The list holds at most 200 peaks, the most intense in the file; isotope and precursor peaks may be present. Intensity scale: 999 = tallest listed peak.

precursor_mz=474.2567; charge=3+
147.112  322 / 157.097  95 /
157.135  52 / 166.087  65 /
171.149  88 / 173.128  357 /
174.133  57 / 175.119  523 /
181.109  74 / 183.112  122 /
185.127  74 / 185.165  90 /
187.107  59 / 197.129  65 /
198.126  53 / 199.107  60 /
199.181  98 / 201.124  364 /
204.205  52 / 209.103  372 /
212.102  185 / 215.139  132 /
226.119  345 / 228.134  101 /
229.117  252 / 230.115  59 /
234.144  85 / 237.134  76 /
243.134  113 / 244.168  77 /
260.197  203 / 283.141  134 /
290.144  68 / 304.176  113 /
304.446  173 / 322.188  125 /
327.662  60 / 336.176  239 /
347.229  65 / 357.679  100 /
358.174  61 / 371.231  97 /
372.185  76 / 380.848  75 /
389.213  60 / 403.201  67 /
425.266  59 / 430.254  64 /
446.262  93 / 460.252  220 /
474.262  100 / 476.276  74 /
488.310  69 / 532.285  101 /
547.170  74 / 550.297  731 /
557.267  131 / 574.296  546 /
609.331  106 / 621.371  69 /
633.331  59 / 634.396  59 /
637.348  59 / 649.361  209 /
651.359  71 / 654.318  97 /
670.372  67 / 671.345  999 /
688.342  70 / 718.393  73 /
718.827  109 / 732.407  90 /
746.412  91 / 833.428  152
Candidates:
1) HALLDVTPNAVDR [99%]
Modifications: none | Explained intensity: 61% | Cleavages seen: 10 of 12 | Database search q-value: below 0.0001 | From protein: Tight junction protein 1 (TJP1, Q07157) | Species: Homo sapiens | Precursor neutral mass: 1419.748 Da | Stretches of unproven order: H1-A2, L4-D5
Annotated peaks: internal-AL-CO 157.135; internal-VT-CO 173.128; internal-VT-CO isotope 174.133; y1 175.119; a2 181.109; internal-VT-H2O 183.112; internal-AL 185.127; internal-TP 199.107; internal-VT 201.124; b2 209.103; internal-PN 212.102; internal-LD 229.117; internal-PNA 283.141; y2 290.144; b3-H2O 304.176; b3 322.188; y6-NH3 2+ 327.662; y6 2+ 336.176; y3-NH3 372.185; y3 389.213; y4 460.252; b5-H2O 532.285; b5 550.297; y5-NH3 557.267; y5 574.296; a6 621.371; b6 649.361; y6-NH3 654.318; y6 671.345; b7-H2O 732.407

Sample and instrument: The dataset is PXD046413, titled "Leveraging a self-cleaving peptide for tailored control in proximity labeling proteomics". Taxon: Homo sapiens. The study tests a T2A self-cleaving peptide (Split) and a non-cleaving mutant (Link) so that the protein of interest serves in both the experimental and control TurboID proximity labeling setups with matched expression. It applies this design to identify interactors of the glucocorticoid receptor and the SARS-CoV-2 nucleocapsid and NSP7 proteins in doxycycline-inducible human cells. Conditions of this sample: material: cells; extract: streptavidin pull-down of biotinylated proteins. Protein digestion was performed with trypsin. What were the spectra measured on? Q Exactive HF. Where isotope peaks gave a fragment's charge, it was converted to its singly charged m/z.